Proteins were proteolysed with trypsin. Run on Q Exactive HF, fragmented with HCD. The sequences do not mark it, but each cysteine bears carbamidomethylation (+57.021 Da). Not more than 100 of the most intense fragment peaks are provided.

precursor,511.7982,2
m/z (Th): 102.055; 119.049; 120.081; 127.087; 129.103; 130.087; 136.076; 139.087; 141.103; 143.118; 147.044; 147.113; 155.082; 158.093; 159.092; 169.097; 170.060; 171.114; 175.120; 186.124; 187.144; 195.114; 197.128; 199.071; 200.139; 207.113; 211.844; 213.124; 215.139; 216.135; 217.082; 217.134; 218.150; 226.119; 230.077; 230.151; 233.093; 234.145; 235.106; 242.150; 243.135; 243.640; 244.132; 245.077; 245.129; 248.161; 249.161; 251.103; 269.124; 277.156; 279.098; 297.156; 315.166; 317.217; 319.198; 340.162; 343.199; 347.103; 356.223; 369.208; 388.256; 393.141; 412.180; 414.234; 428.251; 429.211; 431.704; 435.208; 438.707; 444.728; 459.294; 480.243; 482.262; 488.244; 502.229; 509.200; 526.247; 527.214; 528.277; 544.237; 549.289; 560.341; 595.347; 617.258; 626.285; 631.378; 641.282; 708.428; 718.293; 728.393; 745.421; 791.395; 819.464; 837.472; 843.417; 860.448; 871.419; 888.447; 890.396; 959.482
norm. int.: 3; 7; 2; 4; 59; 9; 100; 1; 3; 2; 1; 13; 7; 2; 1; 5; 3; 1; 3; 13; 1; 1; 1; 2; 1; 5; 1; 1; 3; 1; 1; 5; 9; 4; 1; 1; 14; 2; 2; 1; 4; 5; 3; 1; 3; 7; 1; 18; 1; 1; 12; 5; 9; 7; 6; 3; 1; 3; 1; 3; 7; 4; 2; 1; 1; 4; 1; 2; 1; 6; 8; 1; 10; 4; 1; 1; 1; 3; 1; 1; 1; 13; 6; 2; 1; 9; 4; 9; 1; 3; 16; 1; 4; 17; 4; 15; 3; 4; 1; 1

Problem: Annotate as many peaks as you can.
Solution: 102.06 -> Imm-E, 129.10 -> y1-18, 130.09 -> y1-17, 136.08 -> Imm-Y, 147.11 -> y1, 169.10 -> b2-17, 186.12 -> b2, 230.15 -> y2-18, 248.16 -> y2, 297.16 -> b3-18, 315.17 -> b3, 319.20 -> y3, 428.25 -> b4, 482.26 -> y4, 595.35 -> y5, 708.43 -> y6, 819.46 -> y7-18, 837.47 -> y7

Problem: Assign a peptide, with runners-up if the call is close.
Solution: {"GKELIYATK": 0.99}

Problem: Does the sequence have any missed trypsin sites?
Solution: 1 missed, following K2.